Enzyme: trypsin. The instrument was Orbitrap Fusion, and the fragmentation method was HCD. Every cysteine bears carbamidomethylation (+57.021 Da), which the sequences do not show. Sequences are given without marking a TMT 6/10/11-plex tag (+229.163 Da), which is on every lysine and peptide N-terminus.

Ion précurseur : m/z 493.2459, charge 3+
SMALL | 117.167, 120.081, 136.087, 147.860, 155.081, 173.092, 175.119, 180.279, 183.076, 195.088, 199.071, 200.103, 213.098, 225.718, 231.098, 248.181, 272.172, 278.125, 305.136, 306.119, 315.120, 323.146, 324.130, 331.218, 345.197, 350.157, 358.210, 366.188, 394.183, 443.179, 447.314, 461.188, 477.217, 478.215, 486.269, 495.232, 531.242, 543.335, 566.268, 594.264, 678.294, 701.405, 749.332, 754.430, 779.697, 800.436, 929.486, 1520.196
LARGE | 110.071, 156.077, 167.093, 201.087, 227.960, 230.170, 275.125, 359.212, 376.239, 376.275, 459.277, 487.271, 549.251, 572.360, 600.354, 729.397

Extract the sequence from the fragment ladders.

The precursor at m/z 493.2459, charge 3+, has a neutral mass of 1476.716 Da.

y ladder from the C-terminus, baseline water + proton = 19.018:
y1 156.077: +137.059 = H
y3 350.157: +194.080 = possibly G + H (order not shown)
y4 478.215: +128.058 = Q
y5 549.251: +71.036 = A
y6 678.294: +129.043 = E
y7 749.332: +71.038 = A
The gap from the last y ion to the whole peptide (MH+) is 728.39, which corresponds to an unread stretch

The b-ion series, read from the N-terminus, with a start of 1.007 (one proton):
b1 359.212: +358.205 = E with the terminal +229.16
b2 487.271: +128.059 = Q
b3 600.354: +113.083 = L/I
b4 729.397: +129.043 = E
b5 800.436: +71.039 = A

Putting the steps together: EQLEAEAQ[194.080 Da]H. This is not a full sequence. Mass does not tell L from I, so L stands for either.

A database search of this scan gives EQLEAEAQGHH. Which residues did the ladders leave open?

194.080 = GH (calculated 194.080)
Whole peptide: calculated 1476.716 Da, measured 1476.716.

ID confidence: near certain, 98%
Interpreted peaks:
H immonium 110.071
y1+ 156.077
internal GH-CO 167.093
internal EA-CO 173.092
internal EA-H2O 183.076
internal GH 195.088
internal AQ 200.103
internal EA 201.087
intact tag 230.170
y4-NH3++ 231.098
y2-H2O+ 275.125
internal QGH 323.146
a1+ 331.218
y3+ 350.157
b1+ 359.212
internal AQGH 394.183
a2+ 459.277
y4-NH3+ 461.188
y4+ 478.215
b2+ 487.271
y5+ 549.251
a3+ 572.360
b3+ 600.354
y6+ 678.294
a4+ 701.405
b4+ 729.397
y7+ 749.332
b5+ 800.436